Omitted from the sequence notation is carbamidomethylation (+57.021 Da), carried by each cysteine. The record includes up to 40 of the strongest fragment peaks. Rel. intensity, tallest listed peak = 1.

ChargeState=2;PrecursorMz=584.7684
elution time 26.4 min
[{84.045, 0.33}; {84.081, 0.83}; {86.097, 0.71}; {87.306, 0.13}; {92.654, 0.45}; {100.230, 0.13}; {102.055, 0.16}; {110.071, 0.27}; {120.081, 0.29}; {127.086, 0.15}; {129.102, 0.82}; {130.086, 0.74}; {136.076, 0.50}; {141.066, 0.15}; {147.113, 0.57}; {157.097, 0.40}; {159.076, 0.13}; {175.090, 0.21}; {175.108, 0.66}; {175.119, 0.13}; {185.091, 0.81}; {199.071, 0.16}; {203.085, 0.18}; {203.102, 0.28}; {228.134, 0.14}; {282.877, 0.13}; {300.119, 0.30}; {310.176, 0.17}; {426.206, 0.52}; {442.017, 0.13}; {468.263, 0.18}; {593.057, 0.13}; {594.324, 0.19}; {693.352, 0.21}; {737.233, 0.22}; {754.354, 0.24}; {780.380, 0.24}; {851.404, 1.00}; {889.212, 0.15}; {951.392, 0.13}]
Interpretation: TTDPCNGIYK
Confidence: 0.99
Mods: only the fixed ones | From protein: SUEL-type lectin domain-containing protein (LOC115584335, A0A671TZP2) | Taxon: Sparus aurata | Measured neutral mass: 1167.522 Da | Order not shown by the fragments: N6-I8
Fragment matches:
[{84.045, 0.33} <unknown>; {84.081, 0.83} <Imm-K-NH3>; {86.097, 0.71} <Imm-L/I>; {87.306, 0.13} <unknown>; {92.654, 0.45} <unknown>; {100.230, 0.13} <unknown>; {102.055, 0.16} <unknown>; {110.071, 0.27} <unknown>; {120.081, 0.29} <unknown>; {127.086, 0.15} <unknown>; {129.102, 0.82} <y1-H2O>; {130.086, 0.74} <y1-NH3>; {136.076, 0.50} <Imm-Y>; {141.066, 0.15} <unknown>; {147.113, 0.57} <y1>; {157.097, 0.40} <unknown>; {159.076, 0.13} <unknown>; {175.090, 0.21} <unknown>; {175.108, 0.66} <a2>; {175.119, 0.13} <unknown>; {185.091, 0.81} <b2-H2O>; {199.071, 0.16} <unknown>; {203.085, 0.18} <unknown>; {203.102, 0.28} <b2>; {228.134, 0.14} <unknown>; {282.877, 0.13} <unknown>; {300.119, 0.30} <b3-H2O>; {310.176, 0.17} <y2>; {426.206, 0.52} <y7^2+>; {442.017, 0.13} <unknown>; {468.263, 0.18} <unknown>; {593.057, 0.13} <unknown>; {594.324, 0.19} <y5>; {693.352, 0.21} <unknown>; {737.233, 0.22} <unknown>; {754.354, 0.24} <y6>; {780.380, 0.24} <unknown>; {851.404, 1.00} <y7>; {889.212, 0.15} <unknown>; {951.392, 0.13} <unknown>]

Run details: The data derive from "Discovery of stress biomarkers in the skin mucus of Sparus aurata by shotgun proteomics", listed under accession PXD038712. Taxon: Sparus aurata. Sample conditions: material: skin mucus; treatment: hypoxia. The proteins were cleaved with trypsin. The mass spectrometer used for acquisition was Q Exactive.